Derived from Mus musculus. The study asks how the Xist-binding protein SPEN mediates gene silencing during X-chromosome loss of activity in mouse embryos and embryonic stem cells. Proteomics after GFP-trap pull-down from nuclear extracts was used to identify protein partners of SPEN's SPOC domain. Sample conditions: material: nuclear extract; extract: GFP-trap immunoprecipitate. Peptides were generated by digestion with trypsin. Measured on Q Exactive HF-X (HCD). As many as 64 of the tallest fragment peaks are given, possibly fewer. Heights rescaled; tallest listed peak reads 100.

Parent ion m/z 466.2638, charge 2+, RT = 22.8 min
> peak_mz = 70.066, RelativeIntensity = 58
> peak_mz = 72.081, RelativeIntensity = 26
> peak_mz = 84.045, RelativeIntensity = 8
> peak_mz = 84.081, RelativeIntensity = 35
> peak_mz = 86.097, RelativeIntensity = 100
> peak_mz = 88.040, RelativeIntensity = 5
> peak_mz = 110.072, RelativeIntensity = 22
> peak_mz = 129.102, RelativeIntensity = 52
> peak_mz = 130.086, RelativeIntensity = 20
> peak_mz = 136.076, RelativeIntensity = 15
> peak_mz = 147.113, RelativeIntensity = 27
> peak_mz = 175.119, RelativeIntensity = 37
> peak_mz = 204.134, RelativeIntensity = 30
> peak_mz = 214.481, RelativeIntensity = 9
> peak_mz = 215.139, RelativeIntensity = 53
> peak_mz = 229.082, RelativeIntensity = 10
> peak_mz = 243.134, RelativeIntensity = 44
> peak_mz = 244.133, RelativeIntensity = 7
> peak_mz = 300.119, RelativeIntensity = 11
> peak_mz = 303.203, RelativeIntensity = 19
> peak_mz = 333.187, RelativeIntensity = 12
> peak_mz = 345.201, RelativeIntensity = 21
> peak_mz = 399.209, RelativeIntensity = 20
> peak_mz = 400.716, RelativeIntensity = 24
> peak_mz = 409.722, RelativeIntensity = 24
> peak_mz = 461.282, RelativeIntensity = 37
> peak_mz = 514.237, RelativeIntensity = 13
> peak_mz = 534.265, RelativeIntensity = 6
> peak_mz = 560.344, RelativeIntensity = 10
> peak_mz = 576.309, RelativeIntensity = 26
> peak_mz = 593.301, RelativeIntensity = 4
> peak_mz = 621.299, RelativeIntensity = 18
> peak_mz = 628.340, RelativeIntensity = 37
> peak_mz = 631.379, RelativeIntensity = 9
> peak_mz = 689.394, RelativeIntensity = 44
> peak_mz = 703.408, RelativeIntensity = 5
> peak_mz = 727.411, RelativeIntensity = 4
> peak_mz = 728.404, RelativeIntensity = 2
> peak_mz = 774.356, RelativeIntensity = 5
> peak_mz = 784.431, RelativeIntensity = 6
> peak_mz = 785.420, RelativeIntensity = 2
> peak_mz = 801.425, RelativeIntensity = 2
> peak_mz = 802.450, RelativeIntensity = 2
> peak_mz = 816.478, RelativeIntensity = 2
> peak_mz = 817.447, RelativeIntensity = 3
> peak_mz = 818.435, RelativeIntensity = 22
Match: IELDKSAR (99%)
Molecular formula: C39H70N12O14
Calculated mass: 930.5134 Da
Mass error: -0.4 ppm
Cleavages seen: 6 of 7
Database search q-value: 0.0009
From protein: Histone deacetylase complex subunit SAP30 (Sap30, O88574)
Position in protein: 100-107
Neutral mass: 930.513 Da
Assignments:
84.045: E-H2O immonium
84.081: K-NH3 immonium
86.097: L/I immonium
88.040: D immonium
175.119: y1+
215.139: a2+
243.134: b2+
333.187: y3+
345.201: y6++
400.716: y7-H2O++
409.722: y7++
461.282: y4+
576.309: y5+
689.394: y6+
818.435: y7+
Probable co-eluting peptide: YRDVSPYDHSR (3+, m/z 465.55): y3+ 399.209, y4+ 514.237, b4+ 534.265, b5+ 621.299, y6+ 774.356